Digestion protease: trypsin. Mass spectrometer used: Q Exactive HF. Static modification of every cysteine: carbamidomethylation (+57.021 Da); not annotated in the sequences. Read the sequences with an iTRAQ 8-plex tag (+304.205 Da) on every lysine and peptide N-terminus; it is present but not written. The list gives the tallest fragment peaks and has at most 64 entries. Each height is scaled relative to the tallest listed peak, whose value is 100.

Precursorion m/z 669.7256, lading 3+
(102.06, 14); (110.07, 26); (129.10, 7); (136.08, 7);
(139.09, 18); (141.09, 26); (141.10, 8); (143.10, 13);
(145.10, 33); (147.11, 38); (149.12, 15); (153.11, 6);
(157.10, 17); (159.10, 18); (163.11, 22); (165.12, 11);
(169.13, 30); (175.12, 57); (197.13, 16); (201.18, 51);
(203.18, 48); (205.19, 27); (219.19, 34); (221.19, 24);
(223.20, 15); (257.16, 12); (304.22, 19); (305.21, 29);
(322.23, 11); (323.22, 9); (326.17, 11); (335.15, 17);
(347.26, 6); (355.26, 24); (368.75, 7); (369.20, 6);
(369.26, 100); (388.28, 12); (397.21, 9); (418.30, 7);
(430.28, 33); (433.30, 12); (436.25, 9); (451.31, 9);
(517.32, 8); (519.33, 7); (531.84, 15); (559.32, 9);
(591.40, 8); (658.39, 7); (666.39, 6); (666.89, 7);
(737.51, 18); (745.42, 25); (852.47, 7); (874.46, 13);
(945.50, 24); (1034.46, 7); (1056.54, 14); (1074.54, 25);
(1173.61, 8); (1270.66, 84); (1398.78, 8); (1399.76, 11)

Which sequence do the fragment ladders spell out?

For precursor m/z 669.7256 and charge 3+: neutral mass 2006.155 Da.

y ions: C-terminus first, starting mass water plus a proton (19.018):
y1 175.12: +156.10 = R
y? 430.28: +255.16 = perhaps R + V (order unknown)
y? 559.32: +129.04 = E
y? 658.39: +99.07 = V
y? 745.42: +87.03 = S
y? 874.46: +129.04 = E
y? 945.50: +71.04 = A
y? 1074.54: +129.04 = E
y? 1173.61: +99.07 = V
y? 1270.66: +97.05 = P
Last y -> MH+ (whole peptide): 736.50 = K(+304.21) with the terminal +304.21

Result: KPVEAESVE(255.16 Da)R, incomplete where a mass is shown.

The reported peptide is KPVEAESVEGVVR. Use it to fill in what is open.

GVV weighs 255.158, for the gap of 255.16.
The whole peptide comes to 2006.162 Da, against 2006.155 measured.

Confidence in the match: almost certain, 99%
Assignments:
102.06  immonium E
175.12  y1
257.16  y2-NH3
326.17  internal-PVE
369.26  b1^2
397.21  internal-PVEA
430.28  y4
531.84  b4^2
559.32  y5
658.39  y6
666.39  b7-H2O^2
666.89  b7-NH3^2
737.51  b1
745.42  y7
874.46  y8
945.50  y9
1056.54  y10-H2O
1074.54  y10
1173.61  y11
1270.66  y12